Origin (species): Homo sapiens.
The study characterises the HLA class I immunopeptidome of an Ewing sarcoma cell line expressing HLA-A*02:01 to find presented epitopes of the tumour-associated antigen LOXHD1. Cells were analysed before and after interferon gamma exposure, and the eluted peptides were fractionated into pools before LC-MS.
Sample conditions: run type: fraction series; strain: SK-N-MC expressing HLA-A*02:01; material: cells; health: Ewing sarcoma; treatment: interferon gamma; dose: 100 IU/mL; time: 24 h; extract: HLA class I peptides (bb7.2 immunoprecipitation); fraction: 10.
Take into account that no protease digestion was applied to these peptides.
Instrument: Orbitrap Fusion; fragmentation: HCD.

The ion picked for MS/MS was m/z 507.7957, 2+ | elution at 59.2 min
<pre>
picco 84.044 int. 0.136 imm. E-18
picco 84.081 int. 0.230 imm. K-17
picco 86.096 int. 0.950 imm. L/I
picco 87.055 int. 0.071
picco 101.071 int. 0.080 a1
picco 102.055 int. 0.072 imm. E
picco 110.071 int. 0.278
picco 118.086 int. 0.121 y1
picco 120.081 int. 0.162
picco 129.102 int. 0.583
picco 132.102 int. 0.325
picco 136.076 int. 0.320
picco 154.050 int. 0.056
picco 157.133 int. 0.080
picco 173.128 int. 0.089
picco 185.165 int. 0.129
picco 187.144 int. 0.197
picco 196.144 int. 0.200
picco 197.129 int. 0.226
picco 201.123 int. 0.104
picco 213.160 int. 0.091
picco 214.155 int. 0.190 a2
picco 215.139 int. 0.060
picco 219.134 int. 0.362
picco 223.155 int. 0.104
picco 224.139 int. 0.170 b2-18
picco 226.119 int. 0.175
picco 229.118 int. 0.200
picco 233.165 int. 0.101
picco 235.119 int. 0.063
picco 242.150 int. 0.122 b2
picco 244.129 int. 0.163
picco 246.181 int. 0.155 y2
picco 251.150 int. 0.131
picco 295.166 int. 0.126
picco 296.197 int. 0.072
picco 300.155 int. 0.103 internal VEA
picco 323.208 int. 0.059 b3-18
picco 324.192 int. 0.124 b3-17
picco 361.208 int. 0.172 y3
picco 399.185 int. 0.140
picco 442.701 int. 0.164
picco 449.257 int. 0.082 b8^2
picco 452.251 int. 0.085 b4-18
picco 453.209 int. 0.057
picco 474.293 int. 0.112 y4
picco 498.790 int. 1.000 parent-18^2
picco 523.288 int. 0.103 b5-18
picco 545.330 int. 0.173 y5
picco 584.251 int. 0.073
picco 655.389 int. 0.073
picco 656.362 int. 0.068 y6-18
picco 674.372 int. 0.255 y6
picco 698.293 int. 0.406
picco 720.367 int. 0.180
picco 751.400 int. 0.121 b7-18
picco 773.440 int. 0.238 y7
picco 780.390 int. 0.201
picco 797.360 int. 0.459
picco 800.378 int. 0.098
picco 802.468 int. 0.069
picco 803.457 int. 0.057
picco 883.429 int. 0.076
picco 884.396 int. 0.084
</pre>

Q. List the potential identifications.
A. QLVEALDKV
Estimated confidence: 99%